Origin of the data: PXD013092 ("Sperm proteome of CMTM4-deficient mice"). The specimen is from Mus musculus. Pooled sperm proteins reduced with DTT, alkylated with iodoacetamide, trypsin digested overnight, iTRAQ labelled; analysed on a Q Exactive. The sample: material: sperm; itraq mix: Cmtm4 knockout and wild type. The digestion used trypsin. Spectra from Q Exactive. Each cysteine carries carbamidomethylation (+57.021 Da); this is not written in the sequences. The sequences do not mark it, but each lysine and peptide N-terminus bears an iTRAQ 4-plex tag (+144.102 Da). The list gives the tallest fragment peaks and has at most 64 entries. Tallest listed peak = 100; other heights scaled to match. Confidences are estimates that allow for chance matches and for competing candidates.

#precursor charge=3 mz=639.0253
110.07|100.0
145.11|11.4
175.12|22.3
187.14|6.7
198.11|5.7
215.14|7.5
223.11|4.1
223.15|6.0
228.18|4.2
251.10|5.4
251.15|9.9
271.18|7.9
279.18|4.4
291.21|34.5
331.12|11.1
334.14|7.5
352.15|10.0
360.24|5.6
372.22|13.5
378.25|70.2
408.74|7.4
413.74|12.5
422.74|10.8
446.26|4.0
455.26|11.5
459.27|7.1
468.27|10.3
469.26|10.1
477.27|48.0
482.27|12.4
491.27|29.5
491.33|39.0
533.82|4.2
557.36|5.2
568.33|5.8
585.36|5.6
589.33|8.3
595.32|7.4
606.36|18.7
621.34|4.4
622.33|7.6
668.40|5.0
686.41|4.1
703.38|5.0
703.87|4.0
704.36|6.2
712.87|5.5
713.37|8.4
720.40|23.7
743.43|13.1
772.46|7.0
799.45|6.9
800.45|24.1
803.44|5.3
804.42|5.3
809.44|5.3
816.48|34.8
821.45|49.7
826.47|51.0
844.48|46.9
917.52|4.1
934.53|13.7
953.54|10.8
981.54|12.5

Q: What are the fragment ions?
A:
m/z 110.07: imm(H)
m/z 378.25: y2
m/z 826.47: b7-H2O
m/z 821.45: y6
m/z 844.48: b7
m/z 491.33: y3
m/z 816.48: a7
m/z 291.21: y1
m/z 491.27: b8(2+)
m/z 720.40: y5
m/z 606.36: y4
m/z 934.53: y7
m/z 372.22: b6(2+)
m/z 743.43: b6
m/z 981.54: b8
m/z 413.74: b7-H2O(2+)
m/z 482.27: b8-H2O(2+)
m/z 145.11: whole tag
m/z 331.12: int(TND)
m/z 422.74: b7(2+)
m/z 953.54: a8
m/z 469.26: b3-NH3
m/z 251.15: int(HL)
m/z 713.37: b12(2+) iso1
m/z 589.33: y4-NH3
m/z 215.14: int(LT)
m/z 187.14: int(LT-CO)
m/z 704.36: b12-NH3(2+)
m/z 223.15: int(HL-CO)
m/z 568.33: b4-NH3
m/z 585.36: b4
m/z 360.24: y2-H2O
m/z 712.87: b12(2+)
m/z 804.42: y6-NH3
m/z 803.44: y6-H2O
m/z 557.36: a4
m/z 703.38: y5-NH3
m/z 668.40: b5-H2O
m/z 686.41: b5
m/z 917.52: y7-NH3
m/z 703.87: b12-H2O(2+)

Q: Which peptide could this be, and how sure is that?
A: RGQVTGTHLTNDISK [0.99]

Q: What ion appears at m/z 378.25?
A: The ion at m/z 378.25 is y2, corresponding to the last 2 residues (SK), charge 1+.